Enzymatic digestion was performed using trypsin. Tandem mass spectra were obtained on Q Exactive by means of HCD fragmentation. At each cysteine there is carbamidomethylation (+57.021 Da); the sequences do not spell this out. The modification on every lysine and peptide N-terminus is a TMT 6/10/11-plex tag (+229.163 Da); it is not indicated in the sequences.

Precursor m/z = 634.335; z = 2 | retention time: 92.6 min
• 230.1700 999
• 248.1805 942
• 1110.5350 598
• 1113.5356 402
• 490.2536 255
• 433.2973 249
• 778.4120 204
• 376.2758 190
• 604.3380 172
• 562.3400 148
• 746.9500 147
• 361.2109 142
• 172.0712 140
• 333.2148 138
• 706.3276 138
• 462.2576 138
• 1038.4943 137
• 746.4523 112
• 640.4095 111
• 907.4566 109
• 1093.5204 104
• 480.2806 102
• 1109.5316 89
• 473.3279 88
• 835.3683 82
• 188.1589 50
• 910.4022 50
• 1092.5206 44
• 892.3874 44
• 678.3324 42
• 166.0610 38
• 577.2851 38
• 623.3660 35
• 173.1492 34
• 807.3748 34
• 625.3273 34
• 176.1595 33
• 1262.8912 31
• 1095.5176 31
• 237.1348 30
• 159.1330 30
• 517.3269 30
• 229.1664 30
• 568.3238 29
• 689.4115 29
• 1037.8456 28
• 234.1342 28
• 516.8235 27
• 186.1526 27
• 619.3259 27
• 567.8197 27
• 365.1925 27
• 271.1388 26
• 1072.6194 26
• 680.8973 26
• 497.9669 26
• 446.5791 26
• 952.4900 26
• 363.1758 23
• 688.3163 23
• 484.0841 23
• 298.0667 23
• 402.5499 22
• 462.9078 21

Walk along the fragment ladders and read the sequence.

With m/z 634.335 and charge 2+, the precursor has a neutral mass of 1266.655 Da.

The y ladder begins at 19.018 (water plus a proton) and is read from the C-terminus:
y1 376.2758: +357.2580 = K(+229.16)
y2 433.2973: +57.0215 = G
y3 562.3400: +129.0427 = E
y5 778.4120: +216.0720 = a mass that would fit D + T, or E + S
y6 907.4566: +129.0446 = E
Going from the last y ion to the whole peptide (MH+): 360.21 = M with the terminal +229.16

b series, N-terminal residue first, counted from a proton (1.007):
b1 361.2109: +360.2036 = M with the terminal +229.16
b2 490.2536: +129.0427 = E
b3 577.2851: +87.0315 = S
b4 706.3276: +129.0425 = E
b5 835.3683: +129.0407 = E
b6 892.3874: +57.0191 = G
Final b -> MH+ less water: 357.26 = K(+229.16)

Result: MESEEGK, 1266.653 Da (calculated).

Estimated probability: 99%
Ion assignments: 230.1700 is tag ion; 490.2536 is b2; 433.2973 is y2; 778.4120 is y5; 376.2758 is y1; 562.3400 is y3; 361.2109 is b1; 333.2148 is a1; 706.3276 is b4; 462.2576 is a2; 907.4566 is y6; 835.3683 is b5; 892.3874 is b6; 678.3324 is a4; 577.2851 is b3; 807.3748 is a5; 625.3273 is precursor-H2O^2; 688.3163 is b4-H2O